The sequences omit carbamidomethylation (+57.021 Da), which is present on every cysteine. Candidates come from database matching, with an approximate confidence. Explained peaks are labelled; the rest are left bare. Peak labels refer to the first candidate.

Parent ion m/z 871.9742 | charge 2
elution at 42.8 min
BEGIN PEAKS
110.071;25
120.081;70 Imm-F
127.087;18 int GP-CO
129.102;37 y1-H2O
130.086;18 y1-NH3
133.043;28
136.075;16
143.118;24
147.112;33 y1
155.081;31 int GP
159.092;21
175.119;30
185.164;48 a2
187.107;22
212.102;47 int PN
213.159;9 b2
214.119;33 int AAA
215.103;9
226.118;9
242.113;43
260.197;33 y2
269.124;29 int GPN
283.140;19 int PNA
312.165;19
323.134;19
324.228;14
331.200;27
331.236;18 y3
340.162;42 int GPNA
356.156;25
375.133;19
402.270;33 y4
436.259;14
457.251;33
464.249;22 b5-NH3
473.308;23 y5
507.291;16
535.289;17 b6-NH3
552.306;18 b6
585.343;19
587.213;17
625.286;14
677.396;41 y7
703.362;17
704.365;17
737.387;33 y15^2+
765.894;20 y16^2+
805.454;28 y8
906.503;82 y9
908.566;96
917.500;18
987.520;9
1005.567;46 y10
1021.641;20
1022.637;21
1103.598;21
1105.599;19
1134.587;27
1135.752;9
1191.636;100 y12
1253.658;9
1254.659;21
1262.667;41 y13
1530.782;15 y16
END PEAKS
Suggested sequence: VLGPNAGEVTQGFAAALK
Reliability: 99%
PTMs: none
Mass error: -1.4 ppm
Matched intensity: 57%
Bond coverage: 13 of 17
Protein: Thioredoxin reductase 1, cytoplasmic (TXNRD1, Q16881)
Protein positions: 590-607
Species: Homo sapiens
Order not shown by the fragments: V1-L2, P4-N5, G7-E8, G12-F13

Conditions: The sample under study is from Homo sapiens. Conditions of this sample: run type: fraction series; strain: HCCLM3; material: cells; health: hepatocellular carcinoma; method: Q Exactive, data-dependent LC-MS/MS. Fragmentation was done with HCD.